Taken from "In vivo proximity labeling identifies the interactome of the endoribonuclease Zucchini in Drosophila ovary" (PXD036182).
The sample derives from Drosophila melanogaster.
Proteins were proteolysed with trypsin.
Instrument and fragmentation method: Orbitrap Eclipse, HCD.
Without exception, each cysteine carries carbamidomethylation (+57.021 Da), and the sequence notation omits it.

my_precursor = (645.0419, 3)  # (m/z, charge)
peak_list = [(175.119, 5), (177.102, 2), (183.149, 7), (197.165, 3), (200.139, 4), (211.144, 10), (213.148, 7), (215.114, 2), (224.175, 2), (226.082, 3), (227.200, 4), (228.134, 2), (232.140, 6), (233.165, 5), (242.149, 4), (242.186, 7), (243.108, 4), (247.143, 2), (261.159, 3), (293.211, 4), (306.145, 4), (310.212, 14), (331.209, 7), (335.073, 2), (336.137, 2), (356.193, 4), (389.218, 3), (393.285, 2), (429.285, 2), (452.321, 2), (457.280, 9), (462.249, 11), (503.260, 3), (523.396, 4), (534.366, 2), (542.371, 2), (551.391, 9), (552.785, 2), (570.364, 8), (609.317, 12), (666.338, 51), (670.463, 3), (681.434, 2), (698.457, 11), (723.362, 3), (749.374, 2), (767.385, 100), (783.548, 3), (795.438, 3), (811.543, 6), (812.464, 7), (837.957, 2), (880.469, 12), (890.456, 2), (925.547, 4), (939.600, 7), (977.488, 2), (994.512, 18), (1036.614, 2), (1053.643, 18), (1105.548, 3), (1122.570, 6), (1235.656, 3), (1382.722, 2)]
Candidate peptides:
  KIPLVFLQNITGFMVGR (99%)
Mods: none
Chemical formula: C91H149N23O21S
Precursor error: +1.0 ppm
Share of listed intensity explained: 89%
Protein: Probable methylcrotonoyl-CoA carboxylase beta chain, mitochondrial (Mccc2, Q9V9A7)
Position in protein: 410-426
Protein's organism: Drosophila melanogaster
Neutral mass: 1932.104 Da
Residues whose order the peaks leave open: K1-I2, P3-L4
Peak assignments:
175.119	y1
183.149	internal IP-CO
200.139	internal NI-CO
211.144	internal IP
215.114	y2-NH3
224.175	b2-H2O
228.134	internal NI
232.140	y2
233.165	internal FL-CO
242.149	internal LQ
242.186	b2
243.108	internal QN
247.143	internal VF
261.159	internal FL
306.145	internal TGF
310.212	internal PLV
331.209	y3
336.137	internal GFM
356.193	internal LQN
389.218	internal FLQ
452.321	b4
457.280	internal PLVF
462.249	y4
503.260	internal FLQN
523.396	a5
534.366	b5-NH3
551.391	b5
552.785	y10-H2O++
570.364	internal PLVFL
609.317	y5
666.338	y6
670.463	a6
681.434	b6-NH3
698.457	b6
749.374	y7-H2O
767.385	y7
783.548	a7
811.543	b7
837.957	y15-NH3++
880.469	y8
939.600	b8
977.488	y9-NH3
994.512	y9
1036.614	b9-NH3
1053.643	b9
1105.548	y10-NH3
1122.570	y10
1235.656	y11
1382.722	y12